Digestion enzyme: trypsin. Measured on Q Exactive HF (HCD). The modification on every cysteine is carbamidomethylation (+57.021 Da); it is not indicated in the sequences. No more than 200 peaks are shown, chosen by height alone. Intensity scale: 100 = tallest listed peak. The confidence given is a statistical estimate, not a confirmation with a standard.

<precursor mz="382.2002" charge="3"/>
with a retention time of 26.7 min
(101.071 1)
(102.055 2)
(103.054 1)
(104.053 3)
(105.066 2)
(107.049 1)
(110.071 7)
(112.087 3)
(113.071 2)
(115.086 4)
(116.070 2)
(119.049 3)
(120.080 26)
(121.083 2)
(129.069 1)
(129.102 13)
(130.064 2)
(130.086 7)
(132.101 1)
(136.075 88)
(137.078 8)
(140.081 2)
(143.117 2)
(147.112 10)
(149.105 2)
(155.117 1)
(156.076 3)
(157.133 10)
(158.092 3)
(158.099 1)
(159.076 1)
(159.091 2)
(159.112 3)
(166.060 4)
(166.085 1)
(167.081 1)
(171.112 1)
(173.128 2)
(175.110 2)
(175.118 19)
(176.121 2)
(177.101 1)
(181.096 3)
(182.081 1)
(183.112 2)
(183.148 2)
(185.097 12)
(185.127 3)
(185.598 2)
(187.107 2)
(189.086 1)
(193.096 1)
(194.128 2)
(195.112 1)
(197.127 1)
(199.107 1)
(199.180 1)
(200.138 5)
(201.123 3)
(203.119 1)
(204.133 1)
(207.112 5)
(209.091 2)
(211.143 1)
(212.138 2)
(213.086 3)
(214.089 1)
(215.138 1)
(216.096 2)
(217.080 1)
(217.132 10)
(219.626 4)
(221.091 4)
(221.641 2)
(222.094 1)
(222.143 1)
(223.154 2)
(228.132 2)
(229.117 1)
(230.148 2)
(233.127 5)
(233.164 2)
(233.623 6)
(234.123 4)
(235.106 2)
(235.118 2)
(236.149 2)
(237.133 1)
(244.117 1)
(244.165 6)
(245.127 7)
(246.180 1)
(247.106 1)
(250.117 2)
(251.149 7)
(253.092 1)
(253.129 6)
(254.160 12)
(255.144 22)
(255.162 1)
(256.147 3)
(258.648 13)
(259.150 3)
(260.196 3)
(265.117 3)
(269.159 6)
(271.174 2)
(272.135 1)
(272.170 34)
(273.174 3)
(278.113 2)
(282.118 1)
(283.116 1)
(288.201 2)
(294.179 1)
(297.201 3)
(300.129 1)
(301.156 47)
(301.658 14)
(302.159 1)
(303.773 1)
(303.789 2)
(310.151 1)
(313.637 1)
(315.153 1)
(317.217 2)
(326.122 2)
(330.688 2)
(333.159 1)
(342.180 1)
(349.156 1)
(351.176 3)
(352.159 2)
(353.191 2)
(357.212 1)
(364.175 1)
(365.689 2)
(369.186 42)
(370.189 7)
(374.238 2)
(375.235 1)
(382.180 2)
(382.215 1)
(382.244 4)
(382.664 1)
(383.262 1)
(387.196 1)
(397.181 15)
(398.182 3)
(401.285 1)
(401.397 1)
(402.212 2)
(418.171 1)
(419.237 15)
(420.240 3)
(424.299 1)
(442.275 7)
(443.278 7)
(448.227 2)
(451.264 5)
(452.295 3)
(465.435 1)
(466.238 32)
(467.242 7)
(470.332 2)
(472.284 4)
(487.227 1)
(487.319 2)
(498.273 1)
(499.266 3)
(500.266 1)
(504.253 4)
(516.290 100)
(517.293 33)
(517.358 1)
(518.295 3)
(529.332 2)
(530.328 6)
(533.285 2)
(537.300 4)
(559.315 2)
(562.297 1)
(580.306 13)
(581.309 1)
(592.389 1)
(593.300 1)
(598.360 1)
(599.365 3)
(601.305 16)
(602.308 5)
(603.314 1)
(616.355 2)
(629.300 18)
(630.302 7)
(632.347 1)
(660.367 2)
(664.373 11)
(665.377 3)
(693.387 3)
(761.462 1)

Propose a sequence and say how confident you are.
PRDPYPFPR (0.99)

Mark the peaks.
516.290 y4; 136.075 imm(Y); 369.186 b3; 272.170 y2; 517.293 y4 13C; 466.238 b4; 120.080 imm(F); 255.144 y2-NH3; 175.118 y1; 629.300 b5; 601.305 a5; 419.237 y3; 258.648 y4 2+; 185.097 b3 2+; 254.160 b2; 217.132 internal PF-CO; 137.078 imm(Y) 13C; 370.189 b3 13C; 245.127 internal PF; 467.242 b4 13C; 630.302 b5 13C; 233.623 b4 2+; 602.308 a5 13C; 234.123 b4 2+ 13C; 259.150 y4 2+ 13C; 351.176 b3-H2O; 420.240 y3 13C; 112.087 imm(R-NH3); 158.092 y1-NH3; 518.295 y4 13C2; 273.174 y2 13C; 256.147 y2-NH3 13C; 499.266 y4-NH3; 213.086 internal DP; 402.212 y3-NH3; 185.598 b3 2+ 13C; 236.149 b2-H2O; 121.083 imm(F) 13C; 448.227 b4-H2O; 352.159 b3-NH3; 176.121 y1 13C; 342.180 internal PFP; 315.153 b5 2+; 603.314 a5 13C2; 237.133 b2-NH3; 255.162 b2 13C; 500.266 y4-NH3 13C; 214.089 internal DP 13C; 272.135 internal RD

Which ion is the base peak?
Identity of m/z 516.290: y4 - the last 4 residues (PFPR), charge 1+.